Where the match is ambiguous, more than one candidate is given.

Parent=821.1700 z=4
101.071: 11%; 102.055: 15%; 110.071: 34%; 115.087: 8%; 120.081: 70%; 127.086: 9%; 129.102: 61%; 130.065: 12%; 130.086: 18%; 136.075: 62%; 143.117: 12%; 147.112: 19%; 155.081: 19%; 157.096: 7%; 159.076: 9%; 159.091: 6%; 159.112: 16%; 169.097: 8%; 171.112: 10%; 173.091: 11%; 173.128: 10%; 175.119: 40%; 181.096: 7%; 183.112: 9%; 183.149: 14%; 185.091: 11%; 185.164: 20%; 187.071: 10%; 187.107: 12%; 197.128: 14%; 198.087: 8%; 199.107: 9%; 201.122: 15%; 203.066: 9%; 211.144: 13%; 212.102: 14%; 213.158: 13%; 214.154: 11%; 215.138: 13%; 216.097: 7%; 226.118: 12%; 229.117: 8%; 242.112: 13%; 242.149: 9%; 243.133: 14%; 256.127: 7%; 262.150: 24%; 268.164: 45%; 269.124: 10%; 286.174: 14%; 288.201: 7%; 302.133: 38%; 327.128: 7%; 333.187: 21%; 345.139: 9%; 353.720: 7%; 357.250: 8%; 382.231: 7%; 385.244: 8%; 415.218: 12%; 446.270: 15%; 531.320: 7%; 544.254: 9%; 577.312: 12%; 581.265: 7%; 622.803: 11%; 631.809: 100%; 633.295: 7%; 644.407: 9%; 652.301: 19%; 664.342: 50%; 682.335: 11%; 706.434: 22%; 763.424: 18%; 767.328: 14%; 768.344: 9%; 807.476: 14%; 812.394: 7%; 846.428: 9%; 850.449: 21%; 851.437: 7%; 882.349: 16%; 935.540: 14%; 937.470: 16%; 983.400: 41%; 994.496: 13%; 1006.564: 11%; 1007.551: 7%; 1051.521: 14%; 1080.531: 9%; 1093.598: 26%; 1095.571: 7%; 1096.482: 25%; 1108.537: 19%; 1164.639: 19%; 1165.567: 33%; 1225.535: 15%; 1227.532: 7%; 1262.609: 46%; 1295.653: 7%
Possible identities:
1. NVAELALKATLVESSTSGFTPGGGGSSVSMIASR (90%)
Modifications: none
Chemical formula: C139H233N39O50S
Precursor error: -3.1 ppm
Bond coverage: 14 of 33
From protein: Nuclear autoantigenic sperm protein (NASP, P49321)
Location: 664-697
Species: Homo sapiens
Precursor neutral mass: 3280.651 Da
Residues the ladder does not order: N1-F19, S27-V28
Annotated peaks: 631.809 y14++; 120.081 imm F; 664.342 y6; 1262.609 y14; 268.164 internal-ATL-H2O; 175.119 y1; 1165.567 y13; 262.150 y2; 333.187 y3; 850.449 y8; 1108.537 y12; 937.470 y9; 446.270 y4; 102.055 imm E; 286.174 internal-ATL; 1051.521 y11; 212.102 internal-PGG; 994.496 y10; 577.312 y5; 622.803 y14-H2O++; 682.335 y15++; 269.124 internal-PGGG; 385.244 internal-ATLV; 256.127 internal-TPG

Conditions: Organism: Homo sapiens. Recorded for this sample: material: peripheral blood mononuclear cells; treatment: inflammatory stimulation plus dexamethasone; extract: cytoplasmic proteins. Fragmentation = HCD.